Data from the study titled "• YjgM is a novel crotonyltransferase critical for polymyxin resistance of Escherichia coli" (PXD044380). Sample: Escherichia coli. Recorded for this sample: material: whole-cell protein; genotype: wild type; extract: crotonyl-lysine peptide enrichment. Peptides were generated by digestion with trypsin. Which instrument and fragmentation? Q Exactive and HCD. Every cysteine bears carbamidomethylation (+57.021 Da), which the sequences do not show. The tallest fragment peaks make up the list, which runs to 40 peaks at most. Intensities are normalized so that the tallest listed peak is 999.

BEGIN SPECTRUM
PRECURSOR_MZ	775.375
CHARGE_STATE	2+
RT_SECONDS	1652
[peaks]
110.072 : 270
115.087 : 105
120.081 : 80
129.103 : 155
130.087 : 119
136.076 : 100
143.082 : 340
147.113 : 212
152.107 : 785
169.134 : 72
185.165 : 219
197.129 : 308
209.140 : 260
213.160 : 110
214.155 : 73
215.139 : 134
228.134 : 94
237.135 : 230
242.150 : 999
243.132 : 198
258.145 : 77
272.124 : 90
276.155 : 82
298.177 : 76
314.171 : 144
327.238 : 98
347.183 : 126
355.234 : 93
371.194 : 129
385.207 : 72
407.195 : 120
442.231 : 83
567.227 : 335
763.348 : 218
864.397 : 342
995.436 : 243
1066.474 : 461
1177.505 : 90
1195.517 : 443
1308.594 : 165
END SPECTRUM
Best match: AAVIEAMTK(+68.03)CMEK (confident, 99%)
Calculated mass: 1548.7350 Da; Cleavages seen: 11 of 12; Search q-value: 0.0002; Protein: Pyrroline-5-carboxylate reductase (proC, P0A9L8); Protein's organism: Escherichia coli; Neutral mass: 1548.735 Da
Explained peaks: a_2 = 115.087 | y_1-H2O = 129.103 | y_1-NH3 = 130.087 | b_2 = 143.082 | y_1 = 147.113 | internal-VI-CO = 185.165 | internal-VI = 213.160 | a_3 = 214.155 | internal-IE-CO = 215.139 | b_3 = 242.150 | internal-IE = 243.132 | y_2-H2O = 258.145 | y_2 = 276.155 | internal-TK(+68.03) = 298.177 | internal-IEA = 314.171 | a_4 = 327.238 | b_4 = 355.234 | y_3 = 407.195 | y_4 = 567.227 | y_5 = 763.348 | y_6 = 864.397 | y_7 = 995.436 | y_8 = 1066.474 | y_9-H2O = 1177.505 | y_9 = 1195.517 | y_10 = 1308.594